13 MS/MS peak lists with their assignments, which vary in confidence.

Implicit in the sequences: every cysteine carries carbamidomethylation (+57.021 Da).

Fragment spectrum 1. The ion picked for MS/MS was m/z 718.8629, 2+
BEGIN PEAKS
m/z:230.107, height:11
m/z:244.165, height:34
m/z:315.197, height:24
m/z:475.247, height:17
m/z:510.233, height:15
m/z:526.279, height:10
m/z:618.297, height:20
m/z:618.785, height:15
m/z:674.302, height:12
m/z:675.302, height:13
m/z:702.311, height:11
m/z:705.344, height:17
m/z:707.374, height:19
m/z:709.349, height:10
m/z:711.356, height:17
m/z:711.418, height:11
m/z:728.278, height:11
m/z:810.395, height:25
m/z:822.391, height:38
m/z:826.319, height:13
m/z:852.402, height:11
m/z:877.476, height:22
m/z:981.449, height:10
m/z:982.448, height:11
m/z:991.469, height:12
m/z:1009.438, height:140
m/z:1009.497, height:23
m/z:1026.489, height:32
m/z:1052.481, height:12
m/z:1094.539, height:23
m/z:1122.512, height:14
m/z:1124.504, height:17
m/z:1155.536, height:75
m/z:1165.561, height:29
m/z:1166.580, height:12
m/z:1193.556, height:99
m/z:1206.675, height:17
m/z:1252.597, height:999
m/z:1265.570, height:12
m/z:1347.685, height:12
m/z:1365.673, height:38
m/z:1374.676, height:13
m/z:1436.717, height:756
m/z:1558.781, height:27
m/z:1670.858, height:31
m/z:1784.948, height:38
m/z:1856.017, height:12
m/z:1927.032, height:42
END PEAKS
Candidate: ALPFWNEEIAPK, carrying a sodium ion in place of a proton (+21.982 Da) at an undetermined site (strong)
Annotation:
| m/z | ion |
|---|---|
| 244.17 | y2 |
| 315.20 | y3 |
| 822.39 | y7 |
| 1155.54 | y9 |
| 1252.60 | y10 |
| 1365.67 | y11 |
| 1009.44 | b8 |
| 1122.51 | b9 |
| 1193.56 | b10 |
| 618.30 | y10-NH3^2 |
| 1347.69 | y11-H2O |
| 711.36 | b6-H2O |
| 1165.56 | a10 |
| 1436.72 | precursor |

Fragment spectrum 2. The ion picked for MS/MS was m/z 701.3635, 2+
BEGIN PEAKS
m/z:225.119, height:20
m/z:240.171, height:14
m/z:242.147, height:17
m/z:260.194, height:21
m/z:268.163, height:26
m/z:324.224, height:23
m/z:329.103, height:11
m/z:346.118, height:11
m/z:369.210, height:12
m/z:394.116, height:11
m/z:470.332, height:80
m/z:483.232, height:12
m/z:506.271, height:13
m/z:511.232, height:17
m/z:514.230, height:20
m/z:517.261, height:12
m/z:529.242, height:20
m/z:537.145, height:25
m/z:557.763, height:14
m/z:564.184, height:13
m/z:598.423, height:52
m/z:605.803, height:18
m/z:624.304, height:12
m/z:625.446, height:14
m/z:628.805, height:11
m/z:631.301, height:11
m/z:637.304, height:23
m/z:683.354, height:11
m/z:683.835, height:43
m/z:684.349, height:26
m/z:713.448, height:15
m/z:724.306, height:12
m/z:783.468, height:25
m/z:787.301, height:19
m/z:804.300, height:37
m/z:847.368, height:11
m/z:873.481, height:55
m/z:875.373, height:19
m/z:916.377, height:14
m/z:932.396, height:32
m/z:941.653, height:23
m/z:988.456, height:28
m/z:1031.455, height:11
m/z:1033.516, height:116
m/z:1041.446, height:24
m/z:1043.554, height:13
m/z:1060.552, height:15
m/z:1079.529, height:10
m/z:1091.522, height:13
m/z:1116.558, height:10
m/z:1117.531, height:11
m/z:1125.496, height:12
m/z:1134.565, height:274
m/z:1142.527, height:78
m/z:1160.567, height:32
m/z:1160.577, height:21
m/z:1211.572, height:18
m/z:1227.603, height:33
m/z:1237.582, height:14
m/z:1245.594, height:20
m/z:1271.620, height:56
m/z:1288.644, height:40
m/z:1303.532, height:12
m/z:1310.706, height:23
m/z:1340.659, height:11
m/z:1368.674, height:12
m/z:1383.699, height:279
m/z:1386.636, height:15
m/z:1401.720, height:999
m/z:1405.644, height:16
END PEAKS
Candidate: [+26.0157]-LQTCCDKPLLK (moderate)
Annotation:
| m/z | ion |
|---|---|
| 260.19 | y2 |
| 470.33 | y4 |
| 598.42 | y5 |
| 713.45 | y6 |
| 873.48 | y7 |
| 1033.52 | y8 |
| 517.26 | y8^2 |
| 1134.57 | y9 |
| 268.16 | b2 |
| 369.21 | b3 |
| 529.24 | b4 |
| 804.30 | b6 |
| 932.40 | b7 |
| 1142.53 | b9 |
| 1116.56 | y9-H2O |
| 1117.53 | y9-NH3 |
| 1245.59 | y10-NH3 |
| 511.23 | b4-H2O |
| 1125.50 | b9-NH3 |
| 1237.58 | b10-H2O |
| 240.17 | a2 |
| 1401.72 | precursor |
| 324.22 | int(PLL) |
| 564.18 | int(CCDK) |

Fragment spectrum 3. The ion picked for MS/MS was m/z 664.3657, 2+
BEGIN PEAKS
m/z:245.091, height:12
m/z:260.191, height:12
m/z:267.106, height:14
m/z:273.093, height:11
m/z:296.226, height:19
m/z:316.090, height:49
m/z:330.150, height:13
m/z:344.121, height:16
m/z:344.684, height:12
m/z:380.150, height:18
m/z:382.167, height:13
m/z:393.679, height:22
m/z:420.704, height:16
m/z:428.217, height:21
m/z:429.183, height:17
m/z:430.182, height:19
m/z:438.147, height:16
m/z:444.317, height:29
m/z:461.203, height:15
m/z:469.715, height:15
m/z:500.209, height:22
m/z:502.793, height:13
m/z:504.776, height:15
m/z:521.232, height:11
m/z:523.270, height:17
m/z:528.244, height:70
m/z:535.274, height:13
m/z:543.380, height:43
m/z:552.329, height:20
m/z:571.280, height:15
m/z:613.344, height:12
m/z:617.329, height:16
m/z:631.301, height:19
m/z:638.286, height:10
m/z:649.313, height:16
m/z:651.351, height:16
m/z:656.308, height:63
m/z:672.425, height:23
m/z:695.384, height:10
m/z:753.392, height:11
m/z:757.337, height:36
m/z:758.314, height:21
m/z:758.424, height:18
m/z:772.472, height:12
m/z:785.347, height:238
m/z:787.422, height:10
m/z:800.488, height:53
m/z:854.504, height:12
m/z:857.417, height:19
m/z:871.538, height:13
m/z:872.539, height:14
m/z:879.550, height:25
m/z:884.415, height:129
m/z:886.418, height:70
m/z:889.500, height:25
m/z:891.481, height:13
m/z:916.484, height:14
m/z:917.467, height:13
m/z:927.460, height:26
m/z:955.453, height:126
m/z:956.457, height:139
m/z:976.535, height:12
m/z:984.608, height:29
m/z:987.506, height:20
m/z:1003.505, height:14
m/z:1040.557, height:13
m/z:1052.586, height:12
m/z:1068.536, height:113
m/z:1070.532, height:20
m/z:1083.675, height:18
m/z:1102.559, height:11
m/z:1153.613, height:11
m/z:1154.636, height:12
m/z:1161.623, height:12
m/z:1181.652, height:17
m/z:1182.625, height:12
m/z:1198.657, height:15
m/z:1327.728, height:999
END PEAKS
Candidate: M[+15.9949]D[-18.0106]VLAQEVALLK (strong)
Annotation:
| m/z | ion |
|---|---|
| 444.32 | y4 |
| 543.38 | y5 |
| 672.43 | y6 |
| 800.49 | y7 |
| 984.61 | y9 |
| 1083.68 | y10 |
| 344.12 | b3 |
| 528.24 | b5 |
| 656.31 | b6 |
| 785.35 | b7 |
| 884.42 | b8 |
| 955.45 | b9 |
| 1068.54 | b10 |
| 854.50 | y8-NH3 |
| 638.29 | b6-H2O |
| 927.46 | a9 |
| 1327.73 | precursor |
| 956.46 | b9 isotope |

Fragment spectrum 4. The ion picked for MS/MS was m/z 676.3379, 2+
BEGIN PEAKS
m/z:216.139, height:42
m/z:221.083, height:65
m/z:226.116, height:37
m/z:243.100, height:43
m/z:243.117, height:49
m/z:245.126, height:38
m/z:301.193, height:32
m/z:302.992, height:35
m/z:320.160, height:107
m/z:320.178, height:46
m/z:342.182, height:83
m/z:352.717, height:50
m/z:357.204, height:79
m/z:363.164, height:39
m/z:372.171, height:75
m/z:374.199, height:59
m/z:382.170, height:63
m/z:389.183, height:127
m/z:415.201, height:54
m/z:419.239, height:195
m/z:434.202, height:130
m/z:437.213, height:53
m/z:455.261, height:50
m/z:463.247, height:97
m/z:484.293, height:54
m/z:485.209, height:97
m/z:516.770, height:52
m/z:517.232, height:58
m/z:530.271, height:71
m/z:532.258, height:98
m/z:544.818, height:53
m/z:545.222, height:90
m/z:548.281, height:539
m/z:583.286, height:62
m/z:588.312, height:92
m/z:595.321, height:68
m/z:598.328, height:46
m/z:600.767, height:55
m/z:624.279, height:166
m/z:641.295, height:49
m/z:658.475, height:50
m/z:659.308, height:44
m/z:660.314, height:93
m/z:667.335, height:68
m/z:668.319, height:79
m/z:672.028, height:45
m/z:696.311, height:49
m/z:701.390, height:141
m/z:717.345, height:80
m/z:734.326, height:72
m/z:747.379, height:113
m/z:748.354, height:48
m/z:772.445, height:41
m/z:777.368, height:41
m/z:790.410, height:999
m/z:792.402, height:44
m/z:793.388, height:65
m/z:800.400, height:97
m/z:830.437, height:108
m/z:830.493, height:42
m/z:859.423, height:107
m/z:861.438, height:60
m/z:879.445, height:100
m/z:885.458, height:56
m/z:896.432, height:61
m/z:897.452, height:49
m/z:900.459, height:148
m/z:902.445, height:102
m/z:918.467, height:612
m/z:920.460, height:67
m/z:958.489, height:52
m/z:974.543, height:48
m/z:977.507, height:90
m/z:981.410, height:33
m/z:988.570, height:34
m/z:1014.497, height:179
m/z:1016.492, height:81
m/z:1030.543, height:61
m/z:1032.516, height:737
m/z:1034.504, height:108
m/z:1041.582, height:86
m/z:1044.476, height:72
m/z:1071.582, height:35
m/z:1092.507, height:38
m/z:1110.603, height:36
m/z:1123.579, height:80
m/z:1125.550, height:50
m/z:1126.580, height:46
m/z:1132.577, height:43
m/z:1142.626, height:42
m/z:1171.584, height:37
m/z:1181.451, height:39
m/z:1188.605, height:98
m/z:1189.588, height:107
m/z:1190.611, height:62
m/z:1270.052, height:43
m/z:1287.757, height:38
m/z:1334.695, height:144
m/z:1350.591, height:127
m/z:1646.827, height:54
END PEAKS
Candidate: YGVNQLEEMLR (very strong)
Annotation:
| m/z | ion |
|---|---|
| 419.24 | y3 |
| 548.28 | y4 |
| 790.41 | y6 |
| 918.47 | y7 |
| 1032.52 | y8 |
| 516.77 | y8^2 |
| 1188.61 | y10 |
| 320.16 | b3 |
| 434.20 | b4 |
| 530.27 | y4-H2O |
| 659.31 | y5-H2O |
| 660.31 | y5-NH3 |
| 900.46 | y7-H2O |
| 1014.50 | y8-H2O |
| 1171.58 | y10-NH3 |
| 667.34 | precursor-H2O^2 |
| 455.26 | int(VNQL) |

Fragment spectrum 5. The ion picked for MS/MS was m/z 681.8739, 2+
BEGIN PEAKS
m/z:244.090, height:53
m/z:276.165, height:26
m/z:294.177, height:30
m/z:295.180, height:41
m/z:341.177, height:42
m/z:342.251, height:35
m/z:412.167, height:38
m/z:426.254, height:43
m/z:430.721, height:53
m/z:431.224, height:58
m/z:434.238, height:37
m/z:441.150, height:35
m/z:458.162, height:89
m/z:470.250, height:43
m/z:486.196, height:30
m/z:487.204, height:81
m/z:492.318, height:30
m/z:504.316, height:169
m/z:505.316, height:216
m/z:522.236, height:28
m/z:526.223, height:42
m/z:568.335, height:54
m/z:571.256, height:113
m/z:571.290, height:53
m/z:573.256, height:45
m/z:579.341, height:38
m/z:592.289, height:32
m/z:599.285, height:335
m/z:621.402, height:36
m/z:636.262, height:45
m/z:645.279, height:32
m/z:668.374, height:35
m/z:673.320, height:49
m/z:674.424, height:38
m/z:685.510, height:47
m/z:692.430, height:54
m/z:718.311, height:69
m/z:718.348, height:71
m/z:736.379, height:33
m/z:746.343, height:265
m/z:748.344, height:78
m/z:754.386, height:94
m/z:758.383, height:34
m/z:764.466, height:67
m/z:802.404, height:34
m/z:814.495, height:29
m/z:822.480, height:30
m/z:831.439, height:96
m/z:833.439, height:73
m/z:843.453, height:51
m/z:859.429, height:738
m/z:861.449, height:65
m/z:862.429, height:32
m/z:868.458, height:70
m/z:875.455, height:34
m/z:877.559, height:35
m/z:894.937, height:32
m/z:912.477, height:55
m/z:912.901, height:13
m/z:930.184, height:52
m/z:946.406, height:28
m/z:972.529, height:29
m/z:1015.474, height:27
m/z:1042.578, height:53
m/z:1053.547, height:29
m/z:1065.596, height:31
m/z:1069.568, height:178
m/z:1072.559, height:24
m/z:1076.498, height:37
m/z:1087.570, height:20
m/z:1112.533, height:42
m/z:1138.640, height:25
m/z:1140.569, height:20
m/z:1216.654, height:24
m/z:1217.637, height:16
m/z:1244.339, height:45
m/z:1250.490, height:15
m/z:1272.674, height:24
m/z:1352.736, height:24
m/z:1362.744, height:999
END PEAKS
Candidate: M[+15.9949]LE[-18.0106]NIFLPLFK (strong)
Annotation:
| m/z | ion |
|---|---|
| 294.18 | y2 |
| 504.32 | y4 |
| 764.47 | y6 |
| 877.56 | y7 |
| 486.20 | b4 |
| 599.29 | b5 |
| 746.34 | b6 |
| 859.43 | b7 |
| 1069.57 | b9 |
| 1216.65 | b10 |
| 571.29 | a5 |
| 831.44 | a7 |
| 1362.74 | precursor |

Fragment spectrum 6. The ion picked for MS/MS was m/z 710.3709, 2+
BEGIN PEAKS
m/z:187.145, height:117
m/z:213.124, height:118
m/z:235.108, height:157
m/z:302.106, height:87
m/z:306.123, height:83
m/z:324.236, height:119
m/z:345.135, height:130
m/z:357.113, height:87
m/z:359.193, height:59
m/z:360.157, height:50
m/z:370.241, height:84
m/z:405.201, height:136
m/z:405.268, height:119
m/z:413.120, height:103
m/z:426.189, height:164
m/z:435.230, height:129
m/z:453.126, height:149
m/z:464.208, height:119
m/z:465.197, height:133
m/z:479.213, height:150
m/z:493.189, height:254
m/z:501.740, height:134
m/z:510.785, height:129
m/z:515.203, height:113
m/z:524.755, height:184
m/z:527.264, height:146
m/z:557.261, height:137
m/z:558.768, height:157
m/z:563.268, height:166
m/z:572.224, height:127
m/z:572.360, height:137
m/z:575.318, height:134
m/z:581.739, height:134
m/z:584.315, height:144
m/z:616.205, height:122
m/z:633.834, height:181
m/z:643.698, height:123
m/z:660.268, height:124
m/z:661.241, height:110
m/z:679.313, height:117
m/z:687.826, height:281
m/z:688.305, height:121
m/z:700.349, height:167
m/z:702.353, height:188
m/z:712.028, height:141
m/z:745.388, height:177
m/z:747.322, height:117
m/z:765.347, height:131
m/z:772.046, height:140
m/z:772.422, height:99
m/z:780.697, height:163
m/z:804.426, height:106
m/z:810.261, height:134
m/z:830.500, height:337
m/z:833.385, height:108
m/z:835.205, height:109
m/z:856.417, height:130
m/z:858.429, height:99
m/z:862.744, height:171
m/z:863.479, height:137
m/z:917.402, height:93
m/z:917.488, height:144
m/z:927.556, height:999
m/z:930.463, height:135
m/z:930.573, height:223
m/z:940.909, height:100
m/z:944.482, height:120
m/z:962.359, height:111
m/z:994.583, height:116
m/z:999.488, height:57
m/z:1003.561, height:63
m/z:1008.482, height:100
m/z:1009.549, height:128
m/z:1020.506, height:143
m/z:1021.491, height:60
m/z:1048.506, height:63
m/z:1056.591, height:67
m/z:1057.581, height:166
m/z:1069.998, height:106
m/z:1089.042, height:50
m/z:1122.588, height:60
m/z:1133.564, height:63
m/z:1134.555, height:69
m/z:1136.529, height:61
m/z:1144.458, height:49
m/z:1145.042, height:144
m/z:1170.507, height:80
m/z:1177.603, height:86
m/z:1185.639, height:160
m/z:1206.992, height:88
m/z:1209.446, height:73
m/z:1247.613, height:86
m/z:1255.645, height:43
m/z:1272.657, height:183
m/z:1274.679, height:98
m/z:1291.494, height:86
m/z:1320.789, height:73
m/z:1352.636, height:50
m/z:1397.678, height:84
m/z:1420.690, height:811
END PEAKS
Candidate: FSEEPLELLSQK (weak)
Annotation:
| m/z | ion |
|---|---|
| 830.50 | y7 |
| 927.56 | y8 |
| 1056.59 | y9 |
| 1185.64 | y10 |
| 1272.66 | y11 |
| 235.11 | b2 |
| 493.19 | b4 |
| 584.32 | y10-H2O^2 |
| 572.22 | b5-H2O |
| 465.20 | a4 |

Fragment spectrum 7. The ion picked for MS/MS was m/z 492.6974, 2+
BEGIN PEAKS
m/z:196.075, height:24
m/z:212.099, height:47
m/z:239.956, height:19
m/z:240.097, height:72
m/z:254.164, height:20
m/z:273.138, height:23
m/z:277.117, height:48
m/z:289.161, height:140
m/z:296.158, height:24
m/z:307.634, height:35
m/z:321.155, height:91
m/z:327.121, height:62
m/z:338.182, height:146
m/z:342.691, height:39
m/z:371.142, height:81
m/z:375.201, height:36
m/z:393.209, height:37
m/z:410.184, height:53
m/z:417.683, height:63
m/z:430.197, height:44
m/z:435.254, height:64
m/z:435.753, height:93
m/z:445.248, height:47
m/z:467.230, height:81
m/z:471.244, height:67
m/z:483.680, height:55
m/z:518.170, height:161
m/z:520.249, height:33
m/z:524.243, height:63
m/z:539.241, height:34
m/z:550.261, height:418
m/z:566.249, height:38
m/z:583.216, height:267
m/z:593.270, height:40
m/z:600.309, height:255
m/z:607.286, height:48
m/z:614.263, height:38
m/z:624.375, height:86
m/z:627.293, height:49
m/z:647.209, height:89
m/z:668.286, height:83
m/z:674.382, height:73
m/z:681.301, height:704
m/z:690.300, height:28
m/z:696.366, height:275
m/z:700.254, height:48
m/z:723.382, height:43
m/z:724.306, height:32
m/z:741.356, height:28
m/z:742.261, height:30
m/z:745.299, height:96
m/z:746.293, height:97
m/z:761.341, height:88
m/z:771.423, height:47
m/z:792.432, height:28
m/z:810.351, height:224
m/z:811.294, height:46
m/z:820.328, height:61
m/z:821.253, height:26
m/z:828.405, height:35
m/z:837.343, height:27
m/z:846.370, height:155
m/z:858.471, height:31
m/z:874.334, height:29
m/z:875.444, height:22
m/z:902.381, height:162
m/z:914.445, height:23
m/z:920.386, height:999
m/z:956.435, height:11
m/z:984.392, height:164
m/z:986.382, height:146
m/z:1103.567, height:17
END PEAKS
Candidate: no peptide assigned

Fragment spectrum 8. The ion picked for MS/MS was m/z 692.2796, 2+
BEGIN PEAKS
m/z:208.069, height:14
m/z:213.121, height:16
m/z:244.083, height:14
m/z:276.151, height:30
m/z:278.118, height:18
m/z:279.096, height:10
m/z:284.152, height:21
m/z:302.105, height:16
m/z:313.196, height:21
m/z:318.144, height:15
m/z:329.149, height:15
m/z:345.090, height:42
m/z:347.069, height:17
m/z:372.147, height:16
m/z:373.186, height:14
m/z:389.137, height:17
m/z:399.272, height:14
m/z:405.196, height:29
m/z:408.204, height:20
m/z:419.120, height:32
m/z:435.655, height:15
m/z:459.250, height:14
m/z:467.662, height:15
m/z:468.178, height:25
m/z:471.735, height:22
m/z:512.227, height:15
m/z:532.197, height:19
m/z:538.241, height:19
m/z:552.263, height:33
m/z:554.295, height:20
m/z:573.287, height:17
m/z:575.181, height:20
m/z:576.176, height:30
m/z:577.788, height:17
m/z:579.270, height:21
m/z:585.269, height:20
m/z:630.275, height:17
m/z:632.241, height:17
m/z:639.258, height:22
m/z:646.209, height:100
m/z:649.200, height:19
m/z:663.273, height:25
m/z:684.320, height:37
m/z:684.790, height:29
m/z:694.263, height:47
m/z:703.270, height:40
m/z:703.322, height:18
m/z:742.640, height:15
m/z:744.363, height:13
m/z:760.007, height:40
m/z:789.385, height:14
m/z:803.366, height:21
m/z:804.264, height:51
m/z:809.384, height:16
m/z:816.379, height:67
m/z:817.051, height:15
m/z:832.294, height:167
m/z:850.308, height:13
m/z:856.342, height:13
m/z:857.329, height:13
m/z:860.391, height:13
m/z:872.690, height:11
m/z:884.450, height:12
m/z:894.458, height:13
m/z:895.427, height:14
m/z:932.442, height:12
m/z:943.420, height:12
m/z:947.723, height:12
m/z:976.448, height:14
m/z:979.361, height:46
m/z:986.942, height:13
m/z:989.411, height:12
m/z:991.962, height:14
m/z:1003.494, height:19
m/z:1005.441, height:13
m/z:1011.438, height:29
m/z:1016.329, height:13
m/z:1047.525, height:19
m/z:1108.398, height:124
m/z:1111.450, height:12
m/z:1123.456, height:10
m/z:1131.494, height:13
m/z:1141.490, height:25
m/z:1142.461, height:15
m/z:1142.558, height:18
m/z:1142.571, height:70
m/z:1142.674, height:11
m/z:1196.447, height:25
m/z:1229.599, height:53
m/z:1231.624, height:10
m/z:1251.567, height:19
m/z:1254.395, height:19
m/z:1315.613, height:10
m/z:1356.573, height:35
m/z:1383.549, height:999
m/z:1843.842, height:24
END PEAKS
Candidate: M[+15.9949]NE[-18.0106]SDAWFEEK (moderate)
Annotation:
| m/z | ion |
|---|---|
| 276.15 | y2 |
| 405.20 | y3 |
| 552.26 | y4 |
| 809.38 | y6 |
| 1011.44 | y8 |
| 575.18 | b5 |
| 646.21 | b6 |
| 832.29 | b7 |
| 979.36 | b8 |
| 1108.40 | b9 |
| 1383.55 | precursor |

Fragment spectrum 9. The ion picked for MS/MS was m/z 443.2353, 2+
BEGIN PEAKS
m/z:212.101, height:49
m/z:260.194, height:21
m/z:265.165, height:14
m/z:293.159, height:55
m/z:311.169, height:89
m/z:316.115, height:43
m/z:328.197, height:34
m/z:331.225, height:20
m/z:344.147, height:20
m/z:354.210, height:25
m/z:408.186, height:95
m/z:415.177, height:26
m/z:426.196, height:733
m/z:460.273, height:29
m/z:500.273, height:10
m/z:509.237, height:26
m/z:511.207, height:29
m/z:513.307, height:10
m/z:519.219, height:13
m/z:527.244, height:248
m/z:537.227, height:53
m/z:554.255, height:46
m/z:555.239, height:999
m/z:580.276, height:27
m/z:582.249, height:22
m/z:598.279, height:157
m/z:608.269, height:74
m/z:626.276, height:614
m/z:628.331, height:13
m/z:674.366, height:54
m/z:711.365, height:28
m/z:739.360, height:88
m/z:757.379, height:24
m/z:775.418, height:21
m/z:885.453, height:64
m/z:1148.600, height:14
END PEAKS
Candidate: QT[-18.0106]VDEALK (moderate)
Annotation:
| m/z | ion |
|---|---|
| 260.19 | y2 |
| 460.27 | y4 |
| 674.37 | y6 |
| 212.10 | b2 |
| 311.17 | b3 |
| 426.20 | b4 |
| 555.24 | b5 |
| 626.28 | b6 |
| 739.36 | b7 |
| 293.16 | b3-H2O |
| 408.19 | b4-H2O |
| 537.23 | b5-H2O |
| 608.27 | b6-H2O |
| 527.24 | a5 |
| 598.28 | a6 |
| 711.37 | a7 |
| 415.18 | int(VDEA) |

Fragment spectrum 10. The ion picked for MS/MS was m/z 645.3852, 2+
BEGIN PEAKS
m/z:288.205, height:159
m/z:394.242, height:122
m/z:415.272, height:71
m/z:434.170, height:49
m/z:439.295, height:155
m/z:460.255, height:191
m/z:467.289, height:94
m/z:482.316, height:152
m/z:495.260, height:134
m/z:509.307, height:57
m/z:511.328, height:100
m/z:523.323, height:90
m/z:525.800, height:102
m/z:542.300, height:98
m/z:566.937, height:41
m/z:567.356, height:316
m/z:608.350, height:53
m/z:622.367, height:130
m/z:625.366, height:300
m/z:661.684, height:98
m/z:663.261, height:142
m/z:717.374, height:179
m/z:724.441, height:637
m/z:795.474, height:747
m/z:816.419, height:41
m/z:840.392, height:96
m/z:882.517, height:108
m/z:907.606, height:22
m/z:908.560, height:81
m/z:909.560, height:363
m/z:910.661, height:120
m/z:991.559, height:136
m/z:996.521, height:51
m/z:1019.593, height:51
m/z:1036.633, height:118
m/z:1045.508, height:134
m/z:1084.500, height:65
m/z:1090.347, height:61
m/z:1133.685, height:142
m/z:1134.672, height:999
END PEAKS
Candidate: GVPQIAVLVTHR (very strong)
Annotation:
| m/z | ion |
|---|---|
| 625.37 | y5 |
| 724.44 | y6 |
| 795.47 | y7 |
| 908.56 | y8 |
| 1036.63 | y9 |
| 1133.69 | y10 |
| 495.26 | y4-NH3 |
| 608.35 | y5-NH3 |
| 1019.59 | y9-NH3 |
| 509.31 | int(PQIAV) |

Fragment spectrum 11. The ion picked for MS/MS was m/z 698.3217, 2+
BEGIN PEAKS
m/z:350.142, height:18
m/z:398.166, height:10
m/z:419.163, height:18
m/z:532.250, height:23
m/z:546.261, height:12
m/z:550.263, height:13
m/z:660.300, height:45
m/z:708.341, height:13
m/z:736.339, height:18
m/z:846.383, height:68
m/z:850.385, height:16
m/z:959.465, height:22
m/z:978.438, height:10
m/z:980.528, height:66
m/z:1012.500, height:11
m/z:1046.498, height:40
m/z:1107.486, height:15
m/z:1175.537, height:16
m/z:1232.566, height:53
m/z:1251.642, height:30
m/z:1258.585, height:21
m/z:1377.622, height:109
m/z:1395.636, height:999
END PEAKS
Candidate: [+26.0157]-HGESLWNQENR (strong)
Annotation:
| m/z | ion |
|---|---|
| 546.26 | y4 |
| 660.30 | y5 |
| 846.38 | y6 |
| 959.47 | y7 |
| 1046.50 | y8 |
| 1175.54 | y9 |
| 1232.57 | y10 |
| 350.14 | b3 |
| 550.26 | b5 |
| 736.34 | b6 |
| 850.39 | b7 |
| 978.44 | b8 |
| 1107.49 | b9 |
| 419.16 | b4-H2O |
| 532.25 | b5-H2O |
| 708.34 | a6 |
| 1395.64 | precursor |

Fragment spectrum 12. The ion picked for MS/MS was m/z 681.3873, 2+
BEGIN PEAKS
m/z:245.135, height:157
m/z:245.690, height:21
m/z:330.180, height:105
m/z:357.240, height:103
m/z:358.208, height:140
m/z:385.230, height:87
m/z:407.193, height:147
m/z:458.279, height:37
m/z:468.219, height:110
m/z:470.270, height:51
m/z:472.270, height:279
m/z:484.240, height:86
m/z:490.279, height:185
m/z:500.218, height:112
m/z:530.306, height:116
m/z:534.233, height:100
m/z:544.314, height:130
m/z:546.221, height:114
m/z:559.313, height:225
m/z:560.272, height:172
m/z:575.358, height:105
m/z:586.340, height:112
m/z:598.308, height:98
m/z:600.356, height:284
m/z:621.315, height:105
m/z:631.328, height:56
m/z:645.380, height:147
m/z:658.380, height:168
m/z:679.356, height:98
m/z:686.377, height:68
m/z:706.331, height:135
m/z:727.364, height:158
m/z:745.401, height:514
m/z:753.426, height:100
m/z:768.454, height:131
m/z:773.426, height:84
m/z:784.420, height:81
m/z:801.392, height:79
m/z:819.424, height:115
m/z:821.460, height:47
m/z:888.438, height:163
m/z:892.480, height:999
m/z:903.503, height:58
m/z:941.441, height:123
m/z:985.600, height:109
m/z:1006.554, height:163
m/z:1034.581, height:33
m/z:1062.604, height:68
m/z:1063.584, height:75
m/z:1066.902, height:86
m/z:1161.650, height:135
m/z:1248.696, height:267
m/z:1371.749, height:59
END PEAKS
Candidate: ISVGLFSVSDLPK (very strong)
Annotation:
| m/z | ion |
|---|---|
| 472.27 | y4 |
| 559.31 | y5 |
| 658.38 | y6 |
| 745.40 | y7 |
| 892.48 | y8 |
| 1062.60 | y10 |
| 1161.65 | y11 |
| 1248.70 | y12 |
| 686.38 | b7-H2O |

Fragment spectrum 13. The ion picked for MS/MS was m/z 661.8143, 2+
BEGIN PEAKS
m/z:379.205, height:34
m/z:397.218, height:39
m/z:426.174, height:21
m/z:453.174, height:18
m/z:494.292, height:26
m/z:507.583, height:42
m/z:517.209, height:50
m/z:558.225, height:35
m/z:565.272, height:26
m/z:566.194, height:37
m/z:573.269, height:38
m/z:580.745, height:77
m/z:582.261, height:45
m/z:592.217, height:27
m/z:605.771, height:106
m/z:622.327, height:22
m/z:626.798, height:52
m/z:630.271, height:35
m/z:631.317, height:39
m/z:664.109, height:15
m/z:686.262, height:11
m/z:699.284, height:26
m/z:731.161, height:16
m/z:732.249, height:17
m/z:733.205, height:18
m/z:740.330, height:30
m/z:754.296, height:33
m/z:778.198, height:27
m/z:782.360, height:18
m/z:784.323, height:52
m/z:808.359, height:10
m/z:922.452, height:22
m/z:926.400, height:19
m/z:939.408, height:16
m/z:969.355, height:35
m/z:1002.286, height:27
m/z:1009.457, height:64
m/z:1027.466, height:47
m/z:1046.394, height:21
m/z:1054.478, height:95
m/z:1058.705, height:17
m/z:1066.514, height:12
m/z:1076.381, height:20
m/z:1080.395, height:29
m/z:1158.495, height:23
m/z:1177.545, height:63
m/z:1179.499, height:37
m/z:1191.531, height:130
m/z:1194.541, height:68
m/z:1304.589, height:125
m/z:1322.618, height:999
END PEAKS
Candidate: KEGSSHNWQHI (weak)
Annotation:
| m/z | ion |
|---|---|
| 397.22 | y3 |
| 1194.54 | y10 |
| 740.33 | b7 |
| 926.40 | b8 |
| 1054.48 | b9 |
| 1191.53 | b10 |
| 1322.62 | precursor |

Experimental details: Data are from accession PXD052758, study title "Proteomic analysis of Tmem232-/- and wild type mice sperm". Sample species: Mus musculus. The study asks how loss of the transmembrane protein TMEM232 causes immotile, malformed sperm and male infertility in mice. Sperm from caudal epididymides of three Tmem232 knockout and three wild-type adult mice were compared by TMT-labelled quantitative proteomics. Protease used: trypsin. MS used: timsTOF Pro. The software merged each recognised isotope cluster into one peak at charge 1.